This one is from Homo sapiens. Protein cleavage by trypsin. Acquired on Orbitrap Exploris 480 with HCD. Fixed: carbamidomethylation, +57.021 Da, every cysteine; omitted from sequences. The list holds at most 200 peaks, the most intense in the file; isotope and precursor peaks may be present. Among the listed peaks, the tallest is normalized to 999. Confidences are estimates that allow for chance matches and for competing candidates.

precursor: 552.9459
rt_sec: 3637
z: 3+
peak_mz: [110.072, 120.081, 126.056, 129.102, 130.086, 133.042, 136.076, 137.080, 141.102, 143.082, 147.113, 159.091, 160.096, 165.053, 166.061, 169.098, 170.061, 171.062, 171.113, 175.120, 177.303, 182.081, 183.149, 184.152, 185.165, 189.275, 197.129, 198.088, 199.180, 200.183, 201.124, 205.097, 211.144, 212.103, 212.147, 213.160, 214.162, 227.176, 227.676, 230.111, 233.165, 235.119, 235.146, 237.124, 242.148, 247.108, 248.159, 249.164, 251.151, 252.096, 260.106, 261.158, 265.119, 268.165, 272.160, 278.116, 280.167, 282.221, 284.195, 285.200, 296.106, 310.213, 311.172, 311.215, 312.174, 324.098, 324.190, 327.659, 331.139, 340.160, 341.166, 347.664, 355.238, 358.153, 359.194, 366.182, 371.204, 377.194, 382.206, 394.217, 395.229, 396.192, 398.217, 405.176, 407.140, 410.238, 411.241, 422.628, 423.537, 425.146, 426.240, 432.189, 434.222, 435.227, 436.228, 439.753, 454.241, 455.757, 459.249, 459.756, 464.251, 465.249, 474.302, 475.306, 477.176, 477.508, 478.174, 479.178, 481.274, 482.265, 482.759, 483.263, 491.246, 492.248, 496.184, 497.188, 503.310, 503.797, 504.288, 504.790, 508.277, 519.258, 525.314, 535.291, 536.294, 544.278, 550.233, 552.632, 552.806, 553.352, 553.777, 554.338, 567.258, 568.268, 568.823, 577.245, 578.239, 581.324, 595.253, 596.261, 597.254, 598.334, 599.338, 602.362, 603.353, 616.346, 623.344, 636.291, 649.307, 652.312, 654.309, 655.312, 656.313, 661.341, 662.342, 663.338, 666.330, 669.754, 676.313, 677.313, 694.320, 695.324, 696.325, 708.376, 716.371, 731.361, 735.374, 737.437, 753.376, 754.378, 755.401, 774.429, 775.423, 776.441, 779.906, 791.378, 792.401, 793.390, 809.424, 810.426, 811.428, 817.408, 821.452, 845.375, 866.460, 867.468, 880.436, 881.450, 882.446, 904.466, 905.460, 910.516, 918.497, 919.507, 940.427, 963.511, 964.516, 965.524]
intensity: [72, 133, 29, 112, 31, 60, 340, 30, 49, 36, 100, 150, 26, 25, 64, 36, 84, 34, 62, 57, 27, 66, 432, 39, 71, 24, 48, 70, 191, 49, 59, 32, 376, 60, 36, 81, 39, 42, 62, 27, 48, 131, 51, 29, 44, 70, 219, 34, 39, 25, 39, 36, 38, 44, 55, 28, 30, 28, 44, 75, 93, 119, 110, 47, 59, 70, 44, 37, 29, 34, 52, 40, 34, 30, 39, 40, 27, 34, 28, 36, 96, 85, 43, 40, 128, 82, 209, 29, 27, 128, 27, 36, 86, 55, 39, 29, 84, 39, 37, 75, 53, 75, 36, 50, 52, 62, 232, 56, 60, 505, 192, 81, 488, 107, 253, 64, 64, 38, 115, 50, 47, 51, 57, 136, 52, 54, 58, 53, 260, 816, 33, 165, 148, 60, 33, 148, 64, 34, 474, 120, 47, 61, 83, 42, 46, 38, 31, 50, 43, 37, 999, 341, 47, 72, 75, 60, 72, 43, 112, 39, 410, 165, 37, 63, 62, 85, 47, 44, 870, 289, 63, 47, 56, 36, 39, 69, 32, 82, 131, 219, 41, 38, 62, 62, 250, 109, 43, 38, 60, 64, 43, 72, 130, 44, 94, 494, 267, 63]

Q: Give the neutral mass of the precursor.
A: M = (m/z − 1.00728) × 3 = 1655.816 Da.

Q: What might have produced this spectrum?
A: CYTAVVPLVYGGETK
How sure: 99%
Competing matches: none found

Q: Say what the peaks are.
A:
y(1) +K 147.113
y(2) +T 248.159
y(4) +GE 434.222
y(5) +G 491.246
y(6) +Y 654.309
y(6) 2+ 327.659
y(7) +V 753.376
y(7) 2+ 377.194
y(8) +L 866.460
y(9) +P 963.511
y(9) 2+ 482.265
y(11) 2+ +VV 581.324
b(2) +CY 324.098
b(3) +T 425.146
b(4) +A 496.184
b(5) +V 595.253
b(6) +V 694.320
b(7) +P 791.378
b(8) +L 904.466
y(1)-H2O 129.102
y(1)-NH3 130.086
y(3)-H2O 359.194
y(5)-H2O 2+ 237.124
y(6)-H2O 636.291
y(7)-H2O 735.374
b(3)-H2O 407.140
b(4)-H2O 478.174
b(5)-H2O 577.245
b(6)-H2O 676.313
a(1) 133.042
a(2) 296.106
a(5) 567.258
a(6) 666.330
internal AV 171.113
internal PL-CO 183.149
internal LV-CO 185.165
internal VP 197.129
internal PL 211.144
internal LV 213.160
internal YT-H2O 247.108
internal YT 265.119
internal TAV 272.160
internal VPL 310.213
Imm-Y 136.076
Imm-Y isotope 137.080
internal PL-CO isotope 184.152
internal PL isotope 212.147
y(2) isotope 249.164
internal VPL isotope 311.215
b(4)-H2O isotope 479.178
y(5) isotope 492.248
b(4) isotope 497.188
b(5) isotope 596.261
y(6) isotope 655.312
y(6) 2nd isotope 656.313
b(6)-H2O isotope 677.313
b(6) isotope 695.324
b(6) 2nd isotope 696.325
y(7) isotope 754.378
y(8) isotope 867.468
y(9) isotope 964.516
y(9) 2nd isotope 965.524